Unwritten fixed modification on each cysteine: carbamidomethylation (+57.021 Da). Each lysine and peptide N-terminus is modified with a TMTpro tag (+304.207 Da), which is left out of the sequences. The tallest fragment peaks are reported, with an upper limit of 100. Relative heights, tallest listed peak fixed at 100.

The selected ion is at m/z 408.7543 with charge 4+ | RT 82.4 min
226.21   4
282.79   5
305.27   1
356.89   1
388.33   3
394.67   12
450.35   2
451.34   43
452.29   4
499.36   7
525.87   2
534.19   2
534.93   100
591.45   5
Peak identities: y1 (451.34), y1++ (226.21), y2++ (282.79), b6++ (499.36), b7++ (534.93), b8++ (591.45), y1 isotope (452.29)
Peptide: LAHEIEALK (high)
Modifications: only the fixed ones
Chemical formula: C62[13C]14H128N14[15N]4O20
Monoisotopic mass: 1630.9903 Da
Mass error: -1.4 ppm
Matched intensity: 88%
Bonds covered: 3 of 8
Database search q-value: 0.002
Source protein: Nardilysin (NRDC, O43847)
Residues: 1053-1061
Measured neutral mass: 1630.988 Da
Order not shown by the fragments: L1-E6

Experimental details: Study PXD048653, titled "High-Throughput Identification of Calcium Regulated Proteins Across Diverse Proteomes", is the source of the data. Biological source: Homo sapiens. The sample: strain: HEK293T; material: cell lysate, soluble fraction after heating; treatment: thermal gradient 42-62 °C (PISA); fraction: 3. Peptides were produced with trypsin as the protease. Fragmentation was carried out by CID, with Orbitrap Eclipse as the instrument. Fragment tolerance: 0.5 m/z.